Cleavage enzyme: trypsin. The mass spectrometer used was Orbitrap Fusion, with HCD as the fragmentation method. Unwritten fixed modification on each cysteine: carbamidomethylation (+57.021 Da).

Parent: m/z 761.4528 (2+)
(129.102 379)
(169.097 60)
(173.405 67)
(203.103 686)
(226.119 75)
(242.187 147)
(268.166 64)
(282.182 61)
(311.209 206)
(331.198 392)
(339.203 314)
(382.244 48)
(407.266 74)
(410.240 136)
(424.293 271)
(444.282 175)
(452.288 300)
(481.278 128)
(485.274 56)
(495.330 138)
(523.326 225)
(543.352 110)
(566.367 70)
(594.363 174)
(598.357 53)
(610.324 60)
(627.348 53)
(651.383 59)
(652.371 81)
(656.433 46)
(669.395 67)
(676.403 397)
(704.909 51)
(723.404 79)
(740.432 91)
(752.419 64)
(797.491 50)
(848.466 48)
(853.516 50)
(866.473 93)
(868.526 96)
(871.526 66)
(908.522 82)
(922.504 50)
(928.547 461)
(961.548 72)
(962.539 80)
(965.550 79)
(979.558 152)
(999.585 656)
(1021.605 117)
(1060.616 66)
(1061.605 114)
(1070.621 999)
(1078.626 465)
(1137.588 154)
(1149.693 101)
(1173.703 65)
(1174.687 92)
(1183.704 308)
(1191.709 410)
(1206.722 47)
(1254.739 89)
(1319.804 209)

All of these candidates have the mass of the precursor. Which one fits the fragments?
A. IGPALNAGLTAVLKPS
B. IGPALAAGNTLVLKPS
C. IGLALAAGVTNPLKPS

Candidate B.

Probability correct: 99%
Ions assigned:
* 1070.62 = y11
* 203.10 = y2
* 999.59 = y10
* 1078.63 = b12
* 928.55 = y9
* 1191.71 = b13
* 676.40 = y14 2+
* 331.20 = y3
* 339.20 = b4
* 1183.70 = y12
* 452.29 = b5
* 424.29 = a5
* 523.33 = b6
* 1319.80 = b14
* 311.21 = a4
* 444.28 = y4
* 594.36 = b7
* 979.56 = b11
* 242.19 = internal-LK
* 495.33 = a6
* 481.28 = internal-PALAAG
* 1061.61 = b12-NH3
* 543.35 = y5
* 866.47 = b10
* 1174.69 = b13-NH3
* 1254.74 = y13
* 962.54 = b11-NH3
* 226.12 = internal-GPA
* 961.55 = b11-H2O
* 566.37 = a7
* 1060.62 = b12-H2O
* 871.53 = y8
* 1173.70 = b13-H2O
* 268.17 = b3
* 282.18 = internal-PAL
* 169.10 = internal-PA
* 651.38 = b8
* 704.91 = y15 2+
* 853.52 = y8-H2O
* 848.47 = b10-H2O
* 656.43 = y6